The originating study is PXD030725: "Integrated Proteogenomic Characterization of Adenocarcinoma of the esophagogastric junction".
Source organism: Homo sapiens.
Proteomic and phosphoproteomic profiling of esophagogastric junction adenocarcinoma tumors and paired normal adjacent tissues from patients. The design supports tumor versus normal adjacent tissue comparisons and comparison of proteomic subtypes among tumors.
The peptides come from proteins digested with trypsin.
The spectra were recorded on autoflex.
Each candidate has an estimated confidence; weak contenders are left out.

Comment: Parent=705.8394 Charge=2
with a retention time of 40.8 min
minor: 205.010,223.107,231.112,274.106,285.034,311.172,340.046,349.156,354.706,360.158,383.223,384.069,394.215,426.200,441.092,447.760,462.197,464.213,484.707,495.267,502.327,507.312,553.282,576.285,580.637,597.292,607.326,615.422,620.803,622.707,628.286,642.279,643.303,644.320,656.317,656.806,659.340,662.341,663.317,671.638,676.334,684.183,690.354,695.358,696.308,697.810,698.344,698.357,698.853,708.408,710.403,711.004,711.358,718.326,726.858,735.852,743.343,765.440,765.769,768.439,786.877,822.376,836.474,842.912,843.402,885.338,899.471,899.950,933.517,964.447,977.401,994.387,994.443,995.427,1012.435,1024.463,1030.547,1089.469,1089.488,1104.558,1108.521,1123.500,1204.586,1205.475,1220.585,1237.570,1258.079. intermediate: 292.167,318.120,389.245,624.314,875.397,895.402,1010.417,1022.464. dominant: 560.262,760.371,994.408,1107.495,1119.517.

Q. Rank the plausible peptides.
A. YKPFDPSSWQR
Match probability: 99%
Other possibilities: -

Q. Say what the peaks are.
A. y4 at 576.285, y5 at 663.317, y6 at 760.371, y7 at 875.397, y8 at 1022.464, y9 at 1119.517, y9 2+ at 560.262, y10 2+ at 624.314, b2 at 292.167, y6-NH3 at 743.343

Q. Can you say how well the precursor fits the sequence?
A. The computed m/z is 705.8437; the error is therefore -6.1 ppm.

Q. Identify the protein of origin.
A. Sterile alpha motif domain-containing protein 9 (SAMD9, Q5K651), residues 505 to 515.

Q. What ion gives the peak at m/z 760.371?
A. The signal at m/z 760.371 is annotated y6: the last 6 residues (PSSWQR), charge 1+.